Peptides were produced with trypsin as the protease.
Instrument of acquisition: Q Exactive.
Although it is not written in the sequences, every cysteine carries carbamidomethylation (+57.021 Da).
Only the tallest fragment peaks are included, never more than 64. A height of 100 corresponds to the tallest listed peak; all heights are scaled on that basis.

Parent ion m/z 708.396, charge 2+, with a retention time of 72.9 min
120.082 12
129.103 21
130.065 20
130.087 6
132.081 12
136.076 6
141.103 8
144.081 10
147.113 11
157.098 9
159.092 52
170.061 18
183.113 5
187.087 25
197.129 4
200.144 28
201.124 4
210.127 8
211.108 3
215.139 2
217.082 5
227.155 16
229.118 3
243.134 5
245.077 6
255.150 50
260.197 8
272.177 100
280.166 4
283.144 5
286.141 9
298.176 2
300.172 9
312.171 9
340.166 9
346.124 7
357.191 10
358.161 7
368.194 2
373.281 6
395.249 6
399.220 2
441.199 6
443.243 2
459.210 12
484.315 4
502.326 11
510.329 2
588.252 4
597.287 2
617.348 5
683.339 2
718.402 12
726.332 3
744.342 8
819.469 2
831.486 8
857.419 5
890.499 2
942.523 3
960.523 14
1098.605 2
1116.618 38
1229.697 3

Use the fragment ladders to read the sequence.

Precursor m/z 708.396 at 2+ works out to 1414.777 Da neutral mass.

The y ladder begins at 19.018 (water plus a proton) and is read from the C-terminus:
y1 147.113: +128.095 = K
y2 260.197: +113.084 = L/I
y3 373.281: +113.084 = L/I
y4 502.326: +129.045 = E
y5 617.348: +115.022 = D
y6 718.402: +101.054 = T
y7 831.486: +113.084 = L/I
y8 960.523: +129.037 = E
y? 1116.618: +156.095 = a gap that fits R, or G + V (order open)
y? 1229.697: +113.079 = L/I
Delta (MH+ - last y): 186.09 = W

b ladder, starting at 1.007 for a proton, read from the N-terminus:
b2 300.172: +299.165 = a gap that fits L/I + W (order open)
b3 357.191: +57.019 = G

Between the cleavages of b 357.191 and y 960.523, by the precursor mass: 99.08 = V

WIGVELTDELLK matches; calculated mass 1414.771 Da. The masses do not tell L from I, so that choice is not read from the ladders.

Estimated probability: 99%
Peak annotations: [(272.18, "a_2"), (159.09, "imm(W)"), (1116.62, "y_10"), (129.10, "y_1-H2O"), (960.52, "y_8"), (718.40, "y_6"), (459.21, "internal ELTD"), (147.11, "y_1"), (502.33, "y_4"), (357.19, "b_3"), (157.10, "internal GV"), (286.14, "internal GVE"), (300.17, "b_2"), (831.49, "y_7"), (260.20, "y_2"), (358.16, "internal DEL"), (346.12, "internal TDE"), (373.28, "y_3"), (130.09, "y_1-NH3"), (245.08, "internal DE"), (217.08, "internal TD"), (617.35, "y_5"), (243.13, "internal EL"), (201.12, "internal VE-CO"), (484.32, "y_4-H2O"), (197.13, "internal LT-H2O"), (229.12, "internal VE"), (942.52, "y_8-H2O"), (1229.70, "y_11"), (211.11, "internal VE-H2O"), (215.14, "internal LT"), (1098.61, "y_10-H2O")]